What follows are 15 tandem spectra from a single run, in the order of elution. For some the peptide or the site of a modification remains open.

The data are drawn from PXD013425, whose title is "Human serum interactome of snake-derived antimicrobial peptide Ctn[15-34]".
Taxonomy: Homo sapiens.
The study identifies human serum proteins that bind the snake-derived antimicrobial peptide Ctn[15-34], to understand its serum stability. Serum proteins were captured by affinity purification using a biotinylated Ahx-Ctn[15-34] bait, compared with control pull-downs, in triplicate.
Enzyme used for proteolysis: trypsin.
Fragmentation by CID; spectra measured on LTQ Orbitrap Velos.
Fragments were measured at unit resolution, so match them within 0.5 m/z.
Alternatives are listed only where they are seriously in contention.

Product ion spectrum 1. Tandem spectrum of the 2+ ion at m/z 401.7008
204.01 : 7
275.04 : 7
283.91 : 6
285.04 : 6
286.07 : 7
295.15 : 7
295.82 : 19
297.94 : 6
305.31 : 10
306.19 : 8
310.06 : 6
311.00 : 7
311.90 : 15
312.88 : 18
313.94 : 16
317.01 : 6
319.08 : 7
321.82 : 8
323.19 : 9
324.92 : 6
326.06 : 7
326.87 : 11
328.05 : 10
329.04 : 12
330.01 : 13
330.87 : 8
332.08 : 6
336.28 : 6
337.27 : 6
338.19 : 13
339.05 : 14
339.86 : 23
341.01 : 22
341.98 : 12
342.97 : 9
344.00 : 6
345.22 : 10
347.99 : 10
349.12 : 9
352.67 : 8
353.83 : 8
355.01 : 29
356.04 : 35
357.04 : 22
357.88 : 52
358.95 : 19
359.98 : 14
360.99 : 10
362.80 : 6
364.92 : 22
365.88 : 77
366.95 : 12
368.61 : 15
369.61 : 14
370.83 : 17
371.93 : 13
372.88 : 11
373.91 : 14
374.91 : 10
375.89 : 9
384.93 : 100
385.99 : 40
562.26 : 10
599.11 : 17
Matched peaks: -
Leading candidate: no reliable match
Precursor neutral mass: 801.387 Da

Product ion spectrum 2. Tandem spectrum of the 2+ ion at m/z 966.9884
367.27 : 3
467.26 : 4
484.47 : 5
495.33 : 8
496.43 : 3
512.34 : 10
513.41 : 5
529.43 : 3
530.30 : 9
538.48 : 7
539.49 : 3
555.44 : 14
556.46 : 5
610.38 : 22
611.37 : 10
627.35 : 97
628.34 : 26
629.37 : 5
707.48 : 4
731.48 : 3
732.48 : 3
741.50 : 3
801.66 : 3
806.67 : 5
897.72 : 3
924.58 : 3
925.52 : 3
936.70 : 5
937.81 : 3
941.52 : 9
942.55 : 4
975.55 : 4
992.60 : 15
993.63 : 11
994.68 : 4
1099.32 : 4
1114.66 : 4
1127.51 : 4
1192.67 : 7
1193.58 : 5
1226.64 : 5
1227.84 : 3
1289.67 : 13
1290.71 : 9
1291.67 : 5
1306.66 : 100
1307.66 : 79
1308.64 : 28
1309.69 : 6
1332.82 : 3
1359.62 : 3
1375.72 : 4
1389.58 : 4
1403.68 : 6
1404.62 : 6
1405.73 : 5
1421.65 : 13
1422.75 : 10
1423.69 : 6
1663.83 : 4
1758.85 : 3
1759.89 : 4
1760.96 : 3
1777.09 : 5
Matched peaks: 1306.66 y11 | 627.35 b5 | 1307.66 y11+i | 628.34 b5+i | 610.38 b5-17 | 992.60 y8 | 555.44 b9-18(2+) | 1289.67 y11-17 | 1421.65 y12 | 993.63 y8+i | 611.37 b5-17+i | 512.34 b4 | 1422.75 y12+i | 941.52 b8 | 1290.71 y11-17+i | 495.33 b4-17 | 1192.67 y10 | 1404.62 y12-17 | 1403.68 y12-18 | 1193.58 y10+i | 484.47 a4 | 1226.64 b10 | 1405.73 y12-17+i | 1759.89 y15-17 | 707.48 y6 | 1127.51 b9 | 942.55 b8+i | 975.55 y8-17 | 1389.58 b11 | 924.58 b8-17 | 496.43 b4-17+i | 741.50 b6 | 1760.96 y15-17+i | 367.27 b3-17
Leading candidate: RNLQN(+0.98)NAEWVYQGAIR
Confidence in the match: 0.98
Chemical formula: C84H129N27O26; Precursor neutral mass: 1931.962 Da; Order not fixed by the main ion series: R1-Q4, A7-E8, Q12-R16

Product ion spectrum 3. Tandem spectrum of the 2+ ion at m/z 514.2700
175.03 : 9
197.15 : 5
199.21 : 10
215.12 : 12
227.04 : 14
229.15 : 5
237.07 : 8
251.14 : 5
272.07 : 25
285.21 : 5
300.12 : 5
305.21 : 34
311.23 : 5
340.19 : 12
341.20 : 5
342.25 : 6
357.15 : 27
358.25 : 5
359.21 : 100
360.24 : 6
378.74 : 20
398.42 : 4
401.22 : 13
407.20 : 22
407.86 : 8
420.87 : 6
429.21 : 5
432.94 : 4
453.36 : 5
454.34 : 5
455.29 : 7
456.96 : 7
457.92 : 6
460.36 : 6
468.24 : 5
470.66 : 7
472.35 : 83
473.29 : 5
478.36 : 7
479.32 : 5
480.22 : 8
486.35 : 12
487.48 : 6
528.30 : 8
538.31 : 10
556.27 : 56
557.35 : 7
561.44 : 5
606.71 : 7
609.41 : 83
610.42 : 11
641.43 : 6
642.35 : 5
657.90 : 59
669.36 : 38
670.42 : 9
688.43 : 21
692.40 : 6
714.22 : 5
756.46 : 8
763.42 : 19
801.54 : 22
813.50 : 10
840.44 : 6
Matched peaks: 359.21 y3 | 472.35 y4 | 609.41 y5 | 556.27 b5 | 669.36 b6 | 305.21 y5(2+) | 272.07 b3 | 407.20 y7(2+) | 378.74 y6(2+) | 401.22 b4-18 | 215.12 b2 | 610.42 y5+i | 813.50 y7 | 538.31 b5-18 | 175.03 y1 | 670.42 b6+i | 756.46 y6 | 528.30 a5 | 557.35 b5+i | 455.29 y4-17 | 342.25 y3-17 | 360.24 y3+i | 197.15 b2-18 | 454.34 y4-18 | 473.29 y4+i
Leading candidate: (+27.99)-SVGFHLPSR
Confidence in the match: 0.50
Alternative assignments: S(+27.99)VGFHLPSR, 0.40
Localization is not certain.
Precursor neutral mass: 1026.525 Da

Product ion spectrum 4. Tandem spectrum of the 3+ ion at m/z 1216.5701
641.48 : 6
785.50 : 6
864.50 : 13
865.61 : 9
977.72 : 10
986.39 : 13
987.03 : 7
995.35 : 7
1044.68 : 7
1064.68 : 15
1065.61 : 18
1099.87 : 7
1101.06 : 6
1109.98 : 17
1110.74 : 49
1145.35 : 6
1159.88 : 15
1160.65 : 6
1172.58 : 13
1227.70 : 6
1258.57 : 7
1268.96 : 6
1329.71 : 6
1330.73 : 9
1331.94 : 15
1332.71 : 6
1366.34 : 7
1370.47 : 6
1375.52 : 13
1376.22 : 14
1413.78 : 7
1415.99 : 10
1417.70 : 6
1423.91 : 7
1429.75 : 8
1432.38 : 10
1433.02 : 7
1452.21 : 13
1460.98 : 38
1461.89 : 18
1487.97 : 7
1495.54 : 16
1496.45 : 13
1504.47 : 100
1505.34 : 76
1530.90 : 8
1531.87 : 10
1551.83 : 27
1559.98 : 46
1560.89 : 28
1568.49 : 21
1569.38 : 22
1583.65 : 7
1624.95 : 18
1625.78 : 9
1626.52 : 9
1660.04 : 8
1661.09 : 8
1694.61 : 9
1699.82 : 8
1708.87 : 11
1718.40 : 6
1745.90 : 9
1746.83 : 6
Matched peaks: 1504.47 y28(2+) | 1460.98 y27(2+) | 1568.49 y29(2+) | 1624.95 y30(2+) | 1109.98 y20(2+) | 1331.94 y24(2+) | 1159.88 y21(2+) | 1064.68 y10 | 1375.52 y25(2+) | 864.50 y8 | 986.39 b10 | 1432.38 y26(2+) | 977.72 y9 | 1415.99 y13 | 1745.90 y16 | 1330.73 b13 | 865.61 y8+i | 1530.90 y14 or b15 | 1429.75 b14 | 1366.34 y25-18(2+) | 1746.83 y16+i | 785.50 b8 | 1227.70 y11 | 641.48 b6 | 1145.35 y32(3+)
Leading candidate: VDNALQSGNSQESVTEQDSKDSTYSLS(+27.99)STLTLSK
Confidence in the match: 0.25
Alternative assignments: VDNALQSGNSQESVTEQDSKDSTYSLSS(+27.99)TLTLSK, 0.25; VDNALQSGNSQESVTEQDSKDSTYSLSSTLTLS(+27.99)K, 0.25; VDNALQSGNSQESVTEQDSKDSTYSLSST(+27.99)LTLSK, 0.10
Localization is not certain.
Precursor neutral mass: 3646.688 Da

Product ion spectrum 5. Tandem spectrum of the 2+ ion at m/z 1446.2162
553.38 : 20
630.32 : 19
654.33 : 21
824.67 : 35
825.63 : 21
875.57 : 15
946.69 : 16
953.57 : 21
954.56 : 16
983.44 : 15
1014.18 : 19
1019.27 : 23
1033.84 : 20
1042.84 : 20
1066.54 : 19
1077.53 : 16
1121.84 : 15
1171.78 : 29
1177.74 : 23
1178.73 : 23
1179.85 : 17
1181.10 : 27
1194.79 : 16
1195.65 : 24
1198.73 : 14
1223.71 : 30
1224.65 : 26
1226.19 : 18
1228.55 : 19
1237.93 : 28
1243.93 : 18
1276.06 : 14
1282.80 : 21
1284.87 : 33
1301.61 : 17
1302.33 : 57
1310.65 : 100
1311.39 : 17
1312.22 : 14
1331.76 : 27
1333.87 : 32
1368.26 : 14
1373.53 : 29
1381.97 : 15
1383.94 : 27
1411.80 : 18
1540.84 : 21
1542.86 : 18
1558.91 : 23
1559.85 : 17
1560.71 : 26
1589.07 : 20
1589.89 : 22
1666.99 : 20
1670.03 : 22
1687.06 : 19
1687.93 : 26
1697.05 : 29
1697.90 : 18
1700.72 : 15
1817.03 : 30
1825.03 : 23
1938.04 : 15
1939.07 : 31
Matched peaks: 1310.65 y22(2+) | 824.67 y7 | 1939.07 b17 | 1817.03 y15 | 1331.76 y11 | 1560.71 b14 | 1687.93 y14 | 1177.74 y10-17 | 654.33 y5 | 825.63 y7+i | 953.57 y8 | 553.38 y4 | 1066.54 y9 | 1542.86 b14-18 or y13-17 | 1243.93 b22(2+) | 1559.85 y13 | 1194.79 y10 | 954.56 y8+i
Leading candidate: SLAPYAQDTQEKLN(+0.98)HQLEGLTFQMK
Confidence in the match: 0.70
Alternative assignments: SLAPYAQ(+0.98)DTQEKLNHQLEGLTFQMK, 0.10; SLAPYAQDTQ(+0.98)EKLNHQLEGLTFQMK, 0.10
Localization is not certain.
Precursor neutral mass: 2890.418 Da

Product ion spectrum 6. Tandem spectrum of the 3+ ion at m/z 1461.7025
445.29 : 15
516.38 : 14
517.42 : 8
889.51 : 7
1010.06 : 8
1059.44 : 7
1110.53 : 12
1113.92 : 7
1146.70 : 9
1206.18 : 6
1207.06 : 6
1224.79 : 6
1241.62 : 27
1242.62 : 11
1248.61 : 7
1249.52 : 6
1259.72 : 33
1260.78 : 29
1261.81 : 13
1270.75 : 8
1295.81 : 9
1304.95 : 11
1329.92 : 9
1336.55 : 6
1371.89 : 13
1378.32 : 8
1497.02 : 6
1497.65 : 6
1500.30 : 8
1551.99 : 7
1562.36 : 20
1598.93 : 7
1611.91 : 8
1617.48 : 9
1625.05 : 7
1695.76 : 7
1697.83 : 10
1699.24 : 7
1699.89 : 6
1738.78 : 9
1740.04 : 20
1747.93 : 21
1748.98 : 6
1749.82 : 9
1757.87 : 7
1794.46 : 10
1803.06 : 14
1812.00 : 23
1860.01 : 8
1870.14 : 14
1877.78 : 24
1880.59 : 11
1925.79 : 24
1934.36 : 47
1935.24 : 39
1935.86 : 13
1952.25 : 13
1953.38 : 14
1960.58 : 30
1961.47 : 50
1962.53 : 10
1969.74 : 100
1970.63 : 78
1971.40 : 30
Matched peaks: 1969.74 b33(2+) | 1934.36 b32(2+) | 1259.72 b11 | 1960.58 b33-18(2+) | 1260.78 b11+i | 1241.62 b11-18 | 1877.78 b31(2+) | 1812.00 b30(2+) | 1747.93 b29(2+) | 445.29 y4 | 1803.06 b30-18(2+) | 516.38 y5 | 1242.62 b11-18+i | 1738.78 b29-18(2+) | 1146.70 b10 | 1611.91 y14-17 | 1598.93 b14 | 1059.44 b9 | 1757.87 y15 | 1699.89 a15
Leading candidate: EKESQDKTLSLPELEQQQEQQQEQQQEQVQMLAPLES at M+1
Confidence in the match: 0.35
Alternative assignments: EKESQDKTLSLPELEQQQEQQQEQQQEQVQ(+0.98)MLAPLES, 0.10; EKESQDKTLSLPELEQQQ(+0.98)EQQQEQQQEQVQMLAPLES, 0.05; EKESQDKTLSLPELEQQ(+0.98)QEQQQEQQQEQVQMLAPLES, 0.05
Precursor neutral mass: 4382.086 Da (M+1 peak)

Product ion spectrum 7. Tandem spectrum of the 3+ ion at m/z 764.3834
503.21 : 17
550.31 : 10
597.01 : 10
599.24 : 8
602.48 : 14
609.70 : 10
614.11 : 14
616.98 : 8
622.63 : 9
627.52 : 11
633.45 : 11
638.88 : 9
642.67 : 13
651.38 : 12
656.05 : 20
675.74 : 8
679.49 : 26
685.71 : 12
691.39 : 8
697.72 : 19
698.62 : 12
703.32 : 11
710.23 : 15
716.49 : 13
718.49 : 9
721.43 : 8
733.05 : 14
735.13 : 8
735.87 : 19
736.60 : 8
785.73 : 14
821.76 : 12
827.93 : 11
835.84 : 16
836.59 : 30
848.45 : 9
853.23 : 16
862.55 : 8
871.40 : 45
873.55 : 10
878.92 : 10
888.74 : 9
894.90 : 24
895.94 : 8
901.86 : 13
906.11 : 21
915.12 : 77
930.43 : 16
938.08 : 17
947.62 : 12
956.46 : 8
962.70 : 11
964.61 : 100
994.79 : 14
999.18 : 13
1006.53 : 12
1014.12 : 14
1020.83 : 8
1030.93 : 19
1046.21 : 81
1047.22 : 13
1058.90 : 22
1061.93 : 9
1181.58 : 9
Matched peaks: 964.61 y18(2+) | 1046.21 y19(2+) | 915.12 y17(2+) | 871.40 y16(2+) | 679.49 y12(2+) | 894.90 b17(2+) | 1058.90 b20(2+) | 735.87 y13(2+) | 503.21 y4 | 835.84 y15(2+) | 994.79 b19(2+) | 602.48 y5 | 550.31 b5 | 848.45 y7 | 956.46 y18-17(2+) | 862.55 y16-18(2+)
Leading candidate: SLYVSATVILHSGS(+27.99)DMVQAER
Confidence in the match: 0.60
Alternative assignments: SLYVSATVILHS(+27.99)GSDMVQAER, 0.30
Localization is not certain.
Precursor neutral mass: 2290.128 Da

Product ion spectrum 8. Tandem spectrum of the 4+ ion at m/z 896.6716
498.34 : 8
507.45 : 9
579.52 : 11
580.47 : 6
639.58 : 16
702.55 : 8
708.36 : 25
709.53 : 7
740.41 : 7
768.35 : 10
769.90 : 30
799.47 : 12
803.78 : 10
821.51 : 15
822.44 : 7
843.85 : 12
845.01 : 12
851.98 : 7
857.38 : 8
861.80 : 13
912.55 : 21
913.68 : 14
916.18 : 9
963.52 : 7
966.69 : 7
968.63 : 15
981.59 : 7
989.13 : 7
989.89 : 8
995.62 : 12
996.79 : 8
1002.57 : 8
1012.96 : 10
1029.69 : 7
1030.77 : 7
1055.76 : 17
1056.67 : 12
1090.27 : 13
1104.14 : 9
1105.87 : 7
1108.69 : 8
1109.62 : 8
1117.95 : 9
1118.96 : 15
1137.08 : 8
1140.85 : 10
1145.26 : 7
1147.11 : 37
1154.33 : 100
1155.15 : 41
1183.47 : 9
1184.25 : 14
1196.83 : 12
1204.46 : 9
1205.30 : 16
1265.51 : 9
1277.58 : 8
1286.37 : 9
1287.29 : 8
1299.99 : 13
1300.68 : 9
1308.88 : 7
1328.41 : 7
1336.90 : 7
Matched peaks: 1154.33 y20(2+) | 769.90 y20(3+) | 708.36 y6 | 912.55 b8 | 639.58 b11(2+) | 821.51 y7 | 968.63 y8 | 913.68 b8+i | 799.47 b7 | 995.62 b9-18 | 803.78 y21(3+) | 1286.37 y22(2+) | 1265.51 b22(2+) | 507.45 b9(2+) | 709.53 y6+i | 1308.88 b23(2+) | 1336.90 y23(2+) | 1145.26 y20-18(2+) | 822.44 y7+i
Leading candidate: HNVYIN(+0.98)GITYTPVSSTNEKDMYSFLEDM(+15.99)GLK
Confidence in the match: 0.75
Alternative assignments: HN(+0.98)VYINGITYTPVSSTNEKDMYSFLEDM(+15.99)GLK, 0.20
Localization is not certain.
Precursor neutral mass: 3582.657 Da

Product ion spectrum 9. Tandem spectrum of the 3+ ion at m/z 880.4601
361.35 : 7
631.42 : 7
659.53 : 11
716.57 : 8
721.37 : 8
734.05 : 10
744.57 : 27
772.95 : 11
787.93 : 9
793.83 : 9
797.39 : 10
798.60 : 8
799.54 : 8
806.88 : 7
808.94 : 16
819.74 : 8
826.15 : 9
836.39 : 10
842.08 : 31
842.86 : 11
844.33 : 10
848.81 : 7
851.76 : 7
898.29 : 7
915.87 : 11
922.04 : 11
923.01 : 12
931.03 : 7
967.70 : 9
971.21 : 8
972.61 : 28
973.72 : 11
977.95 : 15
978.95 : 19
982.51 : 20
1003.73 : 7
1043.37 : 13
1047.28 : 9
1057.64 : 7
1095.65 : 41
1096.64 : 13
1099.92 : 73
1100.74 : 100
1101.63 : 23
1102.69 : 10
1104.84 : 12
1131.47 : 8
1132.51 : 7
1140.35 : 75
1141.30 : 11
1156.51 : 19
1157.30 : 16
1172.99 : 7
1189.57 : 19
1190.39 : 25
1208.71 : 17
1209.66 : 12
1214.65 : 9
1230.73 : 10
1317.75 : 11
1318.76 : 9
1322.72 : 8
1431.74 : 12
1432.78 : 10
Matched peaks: 1140.35 y20(2+) | 1095.65 b10 | 972.61 y8 | 744.57 y6 | 1101.63 y9 | 982.51 b9 | 1189.57 y21(2+) | 978.95 y17(2+) | 1208.71 b11 | 1096.64 b10+i | 1104.84 y19(2+) | 1209.66 b11+i | 1431.74 y12 | 659.53 y11(2+) | 1317.75 y11 | 772.95 y13(2+) | 922.04 y16(2+) | 973.72 y8+i | 797.39 b7 | 1102.69 y9+i | 1432.78 y12+i | 1230.73 y10 | 1047.28 y18(2+) | 1318.76 y11+i | 716.57 y12(2+) | 1322.72 b12 | 361.35 b3 | 631.42 y5
Leading candidate: NFVAS(+27.99)HIANILNSEELDIQDLKK
Confidence in the match: 0.90
Chemical formula: C116H187N31O39; Precursor neutral mass: 2638.358 Da; Order not fixed by the main ion series: N1-F2, A8-N9, L16-D17, Q19-K23

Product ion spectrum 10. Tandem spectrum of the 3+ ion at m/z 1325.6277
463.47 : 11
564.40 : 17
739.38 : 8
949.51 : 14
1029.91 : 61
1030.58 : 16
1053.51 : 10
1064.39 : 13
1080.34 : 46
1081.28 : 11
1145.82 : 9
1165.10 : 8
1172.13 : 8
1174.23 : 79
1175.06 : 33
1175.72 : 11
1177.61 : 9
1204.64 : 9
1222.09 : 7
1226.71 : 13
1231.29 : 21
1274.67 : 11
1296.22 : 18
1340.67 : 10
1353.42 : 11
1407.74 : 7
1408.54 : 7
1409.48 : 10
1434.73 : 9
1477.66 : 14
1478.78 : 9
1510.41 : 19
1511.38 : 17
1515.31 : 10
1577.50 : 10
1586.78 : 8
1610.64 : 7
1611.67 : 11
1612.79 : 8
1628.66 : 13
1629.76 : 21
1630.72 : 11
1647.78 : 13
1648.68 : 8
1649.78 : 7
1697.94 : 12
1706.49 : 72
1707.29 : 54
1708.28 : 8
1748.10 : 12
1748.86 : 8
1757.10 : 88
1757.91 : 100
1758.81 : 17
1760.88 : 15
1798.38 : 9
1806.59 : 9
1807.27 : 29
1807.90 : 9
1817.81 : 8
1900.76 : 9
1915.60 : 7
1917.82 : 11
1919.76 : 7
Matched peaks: 1757.10 y31(2+) | 1174.23 y20(2+) | 1706.49 y30(2+) | 1029.91 y17(2+) | 1080.34 y18(2+) | 1629.76 y13-18 | 1510.41 y26(2+) | 1296.22 y22(2+) | 564.40 b5 | 1760.88 y14 | 1477.66 y11 | 949.51 y7 | 1647.78 y13 | 1628.66 b15 or b30(2+) | 1064.39 y8 | 1353.42 y23(2+) | 1917.82 b18 | 1611.67 b15-17 | 1340.67 y10 | 1177.61 y9 | 1204.64 y32(3+) | 1145.82 y19(2+) | 1478.78 y11+i | 1806.59 y32(2+) | 1648.68 y13+i | 1612.79 b15-17+i | 739.38 y11(2+) | 1610.64 b15-18 | 1919.76 y34(2+)
Leading candidate: HLIVTPSGC(+47.98)GEQNMIGMTPTVIAVHYLDETEQWEK
Confidence in the match: 0.80
Precursor neutral mass: 3973.861 Da

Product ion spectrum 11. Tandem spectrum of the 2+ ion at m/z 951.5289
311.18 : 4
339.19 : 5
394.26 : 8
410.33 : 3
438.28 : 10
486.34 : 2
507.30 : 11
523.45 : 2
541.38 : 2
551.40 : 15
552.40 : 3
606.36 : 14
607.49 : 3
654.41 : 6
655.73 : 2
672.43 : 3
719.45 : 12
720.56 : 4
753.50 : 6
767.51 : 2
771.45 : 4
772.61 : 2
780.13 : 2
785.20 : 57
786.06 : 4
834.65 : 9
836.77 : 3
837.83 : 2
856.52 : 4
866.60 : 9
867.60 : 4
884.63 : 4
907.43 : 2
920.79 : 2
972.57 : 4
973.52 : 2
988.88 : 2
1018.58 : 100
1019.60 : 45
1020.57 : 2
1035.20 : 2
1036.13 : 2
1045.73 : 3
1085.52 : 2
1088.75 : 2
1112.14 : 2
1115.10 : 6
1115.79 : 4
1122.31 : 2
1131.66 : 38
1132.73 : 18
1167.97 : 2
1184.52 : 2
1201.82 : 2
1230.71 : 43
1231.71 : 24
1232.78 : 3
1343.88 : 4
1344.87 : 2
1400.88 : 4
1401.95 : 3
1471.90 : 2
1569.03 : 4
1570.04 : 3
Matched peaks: 1018.58 y9 | 785.20 y15(2+) | 1019.60 y9+i | 1230.71 y11 | 1131.66 y10 | 1231.71 y11+i | 1132.73 y10+i | 866.60 b9-18 | 834.65 y16(2+) | 753.50 b8-18 | 654.41 b7-18 | 1400.88 y13 | 884.63 b9 | 867.60 b9-18+i | 856.52 a9 | 1569.03 y15 | 771.45 b8 | 1343.88 y12 | 1401.95 y13+i | 672.43 b7 | 1570.04 y15+i | 1471.90 y14 | 1344.87 y12+i | 541.38 b6-18 | 772.61 b8+i
Leading candidate: FSVPAGIVIPS(+27.99)FQALTAR
Confidence in the match: 0.35
Precursor neutral mass: 1901.043 Da

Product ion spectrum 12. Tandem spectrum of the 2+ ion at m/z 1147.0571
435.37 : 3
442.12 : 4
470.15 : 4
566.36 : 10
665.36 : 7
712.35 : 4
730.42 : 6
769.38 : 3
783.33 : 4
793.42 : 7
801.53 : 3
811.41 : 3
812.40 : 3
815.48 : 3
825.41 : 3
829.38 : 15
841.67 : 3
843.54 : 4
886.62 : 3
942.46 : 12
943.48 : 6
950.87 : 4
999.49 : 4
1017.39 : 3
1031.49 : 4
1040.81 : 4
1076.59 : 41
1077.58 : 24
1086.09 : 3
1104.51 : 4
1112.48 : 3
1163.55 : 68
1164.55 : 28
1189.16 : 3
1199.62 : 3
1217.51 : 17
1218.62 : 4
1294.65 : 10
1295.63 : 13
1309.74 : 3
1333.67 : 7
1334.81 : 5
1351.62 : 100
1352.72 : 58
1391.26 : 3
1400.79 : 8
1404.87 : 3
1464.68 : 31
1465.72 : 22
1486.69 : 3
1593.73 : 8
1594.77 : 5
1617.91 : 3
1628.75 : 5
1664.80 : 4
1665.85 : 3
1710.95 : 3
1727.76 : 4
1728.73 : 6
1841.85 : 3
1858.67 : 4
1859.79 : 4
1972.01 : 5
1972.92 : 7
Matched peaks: 1351.62 y11 | 1163.55 y9 | 1352.72 y11+i | 1076.59 y8 | 1464.68 y12 | 1164.55 y9+i | 1077.58 y8+i | 1465.72 y12+i | 1217.51 b12 | 829.38 b8 | 942.46 b9 | 1294.65 y10 | 566.36 y4 | 1593.73 y13 | 665.36 y5 | 1333.67 y11-18 | 1972.92 b18+i | 793.42 y6 | 943.48 b9+i | 1594.77 y13+i | 1334.81 y11-18+i | 1972.01 b18 | 1628.75 b15 | 1727.76 b16 | 1664.80 y14 | 999.49 b10 | 1858.67 b17 | 1859.79 b17+i | 1218.62 b12+i | 1665.85 y14+i | 435.37 y3 | 1112.48 b11-18 | 1841.85 b17-17 | 1199.62 b12-18 | 811.41 b8-18
Leading candidate: IVEGS(+27.99)DAEIGMSPWQVMLFR
Confidence in the match: 0.80
Alternative assignments: (+27.99)-IVEGSDAEIGMSPWQVMLFR, 0.05
Localization is not certain.
Precursor neutral mass: 2292.100 Da

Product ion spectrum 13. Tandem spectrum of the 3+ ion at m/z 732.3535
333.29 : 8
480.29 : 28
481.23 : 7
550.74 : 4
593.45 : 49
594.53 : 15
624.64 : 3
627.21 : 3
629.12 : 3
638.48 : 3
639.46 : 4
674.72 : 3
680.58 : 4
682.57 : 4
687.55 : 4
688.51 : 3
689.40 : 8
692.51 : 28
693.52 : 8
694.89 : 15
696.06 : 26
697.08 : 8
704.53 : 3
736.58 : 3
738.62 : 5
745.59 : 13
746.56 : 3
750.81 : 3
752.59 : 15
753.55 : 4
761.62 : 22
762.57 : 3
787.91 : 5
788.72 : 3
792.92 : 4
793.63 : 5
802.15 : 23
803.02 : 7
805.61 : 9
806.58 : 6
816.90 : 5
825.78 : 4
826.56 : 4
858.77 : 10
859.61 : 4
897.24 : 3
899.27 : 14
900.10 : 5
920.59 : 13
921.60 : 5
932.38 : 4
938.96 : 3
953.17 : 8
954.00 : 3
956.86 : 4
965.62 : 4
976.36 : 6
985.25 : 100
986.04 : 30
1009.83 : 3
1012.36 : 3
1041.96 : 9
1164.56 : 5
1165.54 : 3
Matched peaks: -
Leading candidate: none found
Precursor neutral mass: 2194.039 Da

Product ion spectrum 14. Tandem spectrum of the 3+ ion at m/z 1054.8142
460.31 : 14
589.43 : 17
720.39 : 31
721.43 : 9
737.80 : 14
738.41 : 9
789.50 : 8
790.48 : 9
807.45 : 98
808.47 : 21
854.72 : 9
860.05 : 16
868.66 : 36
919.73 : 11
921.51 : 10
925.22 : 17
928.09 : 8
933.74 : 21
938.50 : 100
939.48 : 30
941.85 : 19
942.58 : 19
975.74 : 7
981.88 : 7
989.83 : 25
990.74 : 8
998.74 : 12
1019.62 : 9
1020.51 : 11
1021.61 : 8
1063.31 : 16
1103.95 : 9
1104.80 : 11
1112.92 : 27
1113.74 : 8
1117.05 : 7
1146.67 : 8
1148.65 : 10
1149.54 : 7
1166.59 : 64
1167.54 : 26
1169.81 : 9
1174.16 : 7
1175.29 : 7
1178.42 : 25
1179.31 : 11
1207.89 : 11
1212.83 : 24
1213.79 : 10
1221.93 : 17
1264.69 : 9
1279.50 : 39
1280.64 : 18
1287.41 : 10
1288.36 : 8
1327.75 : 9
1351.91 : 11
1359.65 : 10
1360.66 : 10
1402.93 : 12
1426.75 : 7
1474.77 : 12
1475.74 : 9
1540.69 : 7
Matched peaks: 938.50 y8 | 807.45 y7 | 1166.59 y10 | 1279.50 y11 | 868.66 b15(2+) | 720.39 y6 | 939.48 y8+i | 1167.54 y10+i | 808.47 y7+i | 933.74 b16-18(2+) | 942.58 b16(2+) or y16-18(2+) | 1280.64 y11+i | 589.43 y5 | 860.05 b15-18(2+) | 460.31 y4 | 1020.51 y9-17 | 1148.65 y10-18 | 1169.81 b20-18(2+) | 1264.69 y22(2+) | 721.43 y6+i | 738.41 b13(2+) | 1019.62 y9-18 | 1021.61 y9-17+i | 1146.67 b10 | 789.50 y7-18 | 1426.75 y12 | 1540.69 y13
Leading candidate: FPLYNLGFGHN(+0.98)VDFNFLEVMSMENNGR
Confidence in the match: 0.65
Alternative assignments: FPLYNLGFGHNVDFN(+0.98)FLEVMSMENNGR, 0.15
Localization is not certain.
Precursor neutral mass: 3161.421 Da

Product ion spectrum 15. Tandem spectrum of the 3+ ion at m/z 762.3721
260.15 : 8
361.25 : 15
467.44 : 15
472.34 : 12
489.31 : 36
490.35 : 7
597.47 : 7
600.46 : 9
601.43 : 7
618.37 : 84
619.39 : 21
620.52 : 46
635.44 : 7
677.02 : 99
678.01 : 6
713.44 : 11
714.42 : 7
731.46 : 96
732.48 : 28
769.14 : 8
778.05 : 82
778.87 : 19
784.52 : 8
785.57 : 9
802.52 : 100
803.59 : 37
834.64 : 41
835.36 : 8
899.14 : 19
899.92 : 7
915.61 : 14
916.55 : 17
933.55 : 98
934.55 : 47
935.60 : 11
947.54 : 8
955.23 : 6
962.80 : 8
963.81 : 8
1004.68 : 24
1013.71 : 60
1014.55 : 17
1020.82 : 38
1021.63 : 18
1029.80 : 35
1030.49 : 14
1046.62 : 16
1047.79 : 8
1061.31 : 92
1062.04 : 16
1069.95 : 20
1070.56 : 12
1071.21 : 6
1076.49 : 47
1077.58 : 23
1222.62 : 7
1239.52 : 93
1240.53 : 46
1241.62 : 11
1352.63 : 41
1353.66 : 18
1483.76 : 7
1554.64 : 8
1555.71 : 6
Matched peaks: 802.52 y7 | 677.02 b11(2+) | 933.55 y8 | 731.46 y6 | 1239.52 b10 | 1061.31 b18-18(2+) | 618.37 y5 | 778.05 b13(2+) | 1013.71 b17(2+) | 934.55 y8+i | 1076.49 b9 | 1240.53 b10+i | 620.52 b10(2+) | 1352.63 b11 | 834.64 b14(2+) | 803.59 y7+i | 489.31 y4 | 1029.80 y17(2+) | 732.48 y6+i | 1004.68 b17-18(2+) | 1077.58 b9+i | 619.39 y5+i | 1069.95 b18(2+) | 899.14 b15(2+) | 1353.66 b11+i | 916.55 y8-17 | 1046.62 y9 | 361.25 y3 | 467.44 y8(2+) | 915.61 y15(2+) | 472.34 y4-17 | 713.44 y6-18 | 785.57 y7-17 | 600.46 y5-18 | 1554.64 b13 | 1047.79 y9+i | 769.14 b13-18(2+) | 947.54 b8 | 260.15 y2 | 784.52 y7-18 | 1483.76 b12 | 490.35 y4+i | 1555.71 b13+i
Leading candidate: VQLS(+27.99)NDFDEYIMAIEQTIK
Confidence in the match: 0.60
Alternative assignments: (+27.99)-VQLSNDFDEYIMAIEQTIK, 0.15
Localization is not certain.
Precursor neutral mass: 2284.094 Da